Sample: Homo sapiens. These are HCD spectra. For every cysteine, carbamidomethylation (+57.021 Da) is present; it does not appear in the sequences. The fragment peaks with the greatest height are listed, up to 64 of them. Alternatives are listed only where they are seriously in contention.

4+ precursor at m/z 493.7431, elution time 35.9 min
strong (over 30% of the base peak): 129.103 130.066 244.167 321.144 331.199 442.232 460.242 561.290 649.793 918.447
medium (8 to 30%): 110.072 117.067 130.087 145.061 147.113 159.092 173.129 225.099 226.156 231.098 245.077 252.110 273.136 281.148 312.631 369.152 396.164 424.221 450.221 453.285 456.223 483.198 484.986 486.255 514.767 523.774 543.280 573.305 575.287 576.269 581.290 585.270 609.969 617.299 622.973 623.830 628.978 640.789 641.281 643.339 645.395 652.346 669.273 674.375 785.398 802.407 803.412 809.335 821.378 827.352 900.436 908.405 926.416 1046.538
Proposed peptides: {"SGSHNWGTVKDELTESPK": 0.99}
PTMs: none
Molecular formula: C84H130N24O31
Calculated mass: 1970.9334 Da
Precursor error: +5.0 ppm
Backbone bonds with an ion: 16 of 17
Protein's organism: Homo sapiens
Fragment assignments: H immonium at 110.072, a2 at 117.067, y1-18 at 129.103, y1-17 at 130.087, b2 at 145.061, y1 at 147.113, W immonium at 159.092, internal-SH at 225.099, y2-18 at 226.156, internal-TE at 231.098, y2 at 244.167, internal-DE at 245.077, internal-HN at 252.110, y5^2 at 281.148, y3 at 331.199, b4 at 369.152, internal-GSHN at 396.164, y4-18 at 442.232, y4 at 460.242, b5 at 483.198, internal-KDEL at 486.255, y9-18^2 at 514.767, y9^2 at 523.774, y5-18 at 543.280, y5 at 561.290, y10^2 at 573.305, b11-18^2 at 576.269, b11^2 at 585.270, y16^3 at 609.969, y11^2 at 623.830, y17^3 at 628.978, b12-18^2 at 640.789, b12-17^2 at 641.281, y12-18^2 at 643.339, b12^2 at 649.793, y12^2 at 652.346, b6 at 669.273, y6 at 674.375, y14^2 at 802.407, y7 at 803.412, b8-18 at 809.335, b15^2 at 821.378, b8 at 827.352, y8-18 at 900.436, b9-18 at 908.405, y8 at 918.447, b9 at 926.416, y9 at 1046.538